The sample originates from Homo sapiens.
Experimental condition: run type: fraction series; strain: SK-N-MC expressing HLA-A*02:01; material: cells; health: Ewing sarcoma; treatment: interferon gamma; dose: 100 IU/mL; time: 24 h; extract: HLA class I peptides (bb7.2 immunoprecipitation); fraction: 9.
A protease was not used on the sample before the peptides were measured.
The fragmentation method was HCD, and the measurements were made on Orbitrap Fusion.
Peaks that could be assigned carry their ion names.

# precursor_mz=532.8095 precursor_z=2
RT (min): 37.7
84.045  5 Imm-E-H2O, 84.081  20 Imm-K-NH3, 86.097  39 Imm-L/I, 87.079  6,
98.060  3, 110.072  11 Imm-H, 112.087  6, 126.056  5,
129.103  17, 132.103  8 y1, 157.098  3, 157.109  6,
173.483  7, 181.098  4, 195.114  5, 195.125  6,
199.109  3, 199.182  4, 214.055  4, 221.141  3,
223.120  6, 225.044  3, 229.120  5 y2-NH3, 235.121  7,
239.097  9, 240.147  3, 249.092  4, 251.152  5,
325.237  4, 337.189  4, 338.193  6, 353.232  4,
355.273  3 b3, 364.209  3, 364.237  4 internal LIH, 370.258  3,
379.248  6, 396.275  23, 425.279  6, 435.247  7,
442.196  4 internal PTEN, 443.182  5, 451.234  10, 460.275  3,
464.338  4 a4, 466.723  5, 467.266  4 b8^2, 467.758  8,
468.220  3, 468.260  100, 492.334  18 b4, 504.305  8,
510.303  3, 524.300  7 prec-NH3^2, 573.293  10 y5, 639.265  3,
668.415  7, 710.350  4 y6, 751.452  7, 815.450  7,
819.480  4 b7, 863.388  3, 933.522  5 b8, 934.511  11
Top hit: KLIHPTENI [very high]
Precursor mass error: +1.7 ppm
Matched intensity: 30%
Organism: Homo sapiens
Measured neutral mass: 1063.604 Da
Order not fixed by the main ion series: K1-I3, P5-E7